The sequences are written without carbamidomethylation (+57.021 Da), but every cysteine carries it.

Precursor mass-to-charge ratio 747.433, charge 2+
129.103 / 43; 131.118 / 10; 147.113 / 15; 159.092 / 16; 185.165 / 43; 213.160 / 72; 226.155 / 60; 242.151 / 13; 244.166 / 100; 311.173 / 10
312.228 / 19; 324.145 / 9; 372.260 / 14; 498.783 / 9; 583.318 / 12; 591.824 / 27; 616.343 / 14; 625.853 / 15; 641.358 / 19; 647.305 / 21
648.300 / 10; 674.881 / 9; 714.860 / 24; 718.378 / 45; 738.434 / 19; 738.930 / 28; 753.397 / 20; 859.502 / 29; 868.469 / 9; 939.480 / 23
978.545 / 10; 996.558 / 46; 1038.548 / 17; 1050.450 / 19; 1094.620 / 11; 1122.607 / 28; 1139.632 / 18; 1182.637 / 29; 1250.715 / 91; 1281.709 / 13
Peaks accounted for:
147.113  y1 +K
244.166  y2 +P
372.260  y3 +K
859.502  y7
996.558  y8 +H
498.783  y8^2
1182.637  y9 +W
591.824  y9^2
1281.709  y10 +V
641.358  y10^2
213.160  b2 +VL
312.228  b3 +V
1122.607  b9
625.853  b10^2 +K
129.103  y1-18
226.155  y2-18
978.545  y8-18
185.165  a2
738.434  p-18^2
324.145  int WH
159.092  immonium W
738.930  p-18^2 13C
Likeliest peptide: VLVWHTRTEKPK
Match probability: 0.99
Modified residues: none | Formula: C69H112N20O17 | Calculated monoisotopic mass: 1492.8514 Da | Intensity explained: 64% | Source protein: Galactosylgalactosylxylosylprotein 3-beta-glucuronosyltransferase 3 (B3GAT3, O94766)

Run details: Material from Homo sapiens was analysed. Proteins were cut into peptides with trypsin. Spectra were acquired by HCD fragmentation.